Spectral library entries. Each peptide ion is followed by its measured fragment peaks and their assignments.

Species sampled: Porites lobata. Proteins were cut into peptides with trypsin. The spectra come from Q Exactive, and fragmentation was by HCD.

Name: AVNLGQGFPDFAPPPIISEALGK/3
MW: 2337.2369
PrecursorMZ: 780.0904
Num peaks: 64
169.097 4 int AP
171.112 9 b2
175.119 5
178.053 24
183.149 9 int PI-28
186.087 6 int GQ
186.124 4 y2-18
195.113 10 int PP
197.129 5
199.181 5
200.139 4 int NL-28
201.124 4 int IS
204.134 17 y2
210.025 24
211.144 9 int PI
213.087 19 int PD
213.160 4
215.139 6
228.134 10 int NL
229.118 5
235.107 5
243.134 8
254.150 4
272.034 7
277.118 4
285.155 21 b3
290.044 7
299.172 5 int LGQ
308.019 8
332.160 6
360.155 17 int FPD
370.245 4 y4-18
388.254 7 y4
398.240 5 b4
405.249 5 int PPPI
431.192 8 int PDFA
434.087 11
464.278 15 y9^2
502.231 4
512.805 77 y10^2
518.334 7 int PPPII
561.332 100 y11^2
604.330 9 y6
611.342 5 int PIISEA
640.342 4 b7
686.851 5
708.392 5
717.410 9 y7
734.406 4
769.399 5 b8-18
770.384 16 b8-17
787.409 13 b8
805.445 6
821.475 6
914.406 4
918.530 9
927.549 38 y9
999.487 8 b10
1024.603 42 y10
1121.655 68 y11
1129.540 4 b11-17
1146.552 6 b11
1200.569 6 b12-17
1217.597 8 b12
Confidence: confident, 99%

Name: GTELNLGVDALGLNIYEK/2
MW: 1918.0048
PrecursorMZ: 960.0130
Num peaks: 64
136.076 40 imm. Y
141.066 6 b2-18
147.113 17 y1
159.092 15
167.081 19
169.097 11
175.119 14
183.149 67
185.092 21
195.076 10
199.181 12
204.087 6
210.025 40
211.144 100
212.103 13
213.087 10
227.176 10
228.135 12
229.155 6
242.150 12
243.134 6
251.068 11
254.150 13
258.145 9 y2-18
264.135 37
270.109 18 b3-18
280.165 6
282.145 20
282.181 12
288.119 16 b3
298.176 13
326.207 51
367.234 41
377.219 10
395.229 89
407.266 6
413.239 13
439.220 11 y3
462.270 6
510.293 57
593.292 6
648.830 12
655.357 13
666.347 11 y5
727.392 14
755.387 36
836.450 16 y7
989.477 14
1020.568 10 y9
1123.572 10 b12-17
1127.601 12
1133.585 6
1135.601 17 y10
1149.586 12
1184.569 11
1234.672 6 y11
1291.689 30 y12
1296.652 44
1381.742 16
1405.778 12
1409.734 84
1470.644 13
1518.818 6 y14
1594.817 6
Confidence: confident, 99%